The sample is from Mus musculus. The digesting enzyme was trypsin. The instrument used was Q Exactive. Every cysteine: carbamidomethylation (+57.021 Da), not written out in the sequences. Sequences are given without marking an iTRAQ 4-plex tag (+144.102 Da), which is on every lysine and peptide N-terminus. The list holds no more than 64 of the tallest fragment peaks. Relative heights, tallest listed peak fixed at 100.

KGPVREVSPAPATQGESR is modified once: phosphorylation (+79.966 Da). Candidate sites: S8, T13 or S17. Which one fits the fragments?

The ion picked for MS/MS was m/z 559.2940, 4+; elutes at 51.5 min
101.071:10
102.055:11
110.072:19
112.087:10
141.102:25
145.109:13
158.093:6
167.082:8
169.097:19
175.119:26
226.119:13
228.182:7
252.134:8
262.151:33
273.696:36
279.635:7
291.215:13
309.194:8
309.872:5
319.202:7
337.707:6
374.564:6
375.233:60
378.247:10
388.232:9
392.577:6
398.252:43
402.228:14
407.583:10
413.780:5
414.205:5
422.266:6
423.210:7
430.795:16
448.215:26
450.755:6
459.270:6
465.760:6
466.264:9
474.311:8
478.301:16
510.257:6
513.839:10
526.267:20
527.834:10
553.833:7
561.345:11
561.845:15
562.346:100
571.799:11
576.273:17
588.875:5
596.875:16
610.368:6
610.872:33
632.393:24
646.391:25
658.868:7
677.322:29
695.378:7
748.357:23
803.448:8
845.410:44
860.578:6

Site assignment: S8 (KGPVREVS[+79.9663]PAPATQGESR). Ion(s) y6 at 677.322, y7 at 748.357 and y8 at 845.410: match for S8, no match for T13. The fragment evidence, y2 at 262.151, y6 at 677.322 and y8 at 845.410, agrees with S8 but not with S17.

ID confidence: 0.99
Identified fragments: 175.119 (y1), 262.151 (y2), 448.215 (y4), 576.273 (y5), 677.322 (y6), 748.357 (y7), 845.410 (y8), 423.210 (y8^2+), 413.780 (b5^2+), 478.301 (b6^2+), 319.202 (b6^3+), 527.834 (b7^2+), 695.378 (b10^2+), 158.093 (y1-NH3), 279.635 (y5-H2O^2+), 414.205 (y8-H2O^2+), 562.346 (b8-H3PO4^2+), 610.872 (b9-H3PO4^2+), 646.391 (b10-H3PO4^2+), 141.102 (int PA-CO), 169.097 (int PA), 101.071 (imm. Q), 102.055 (imm. E), 112.087 (imm. R-NH3), 145.109 (tag ion)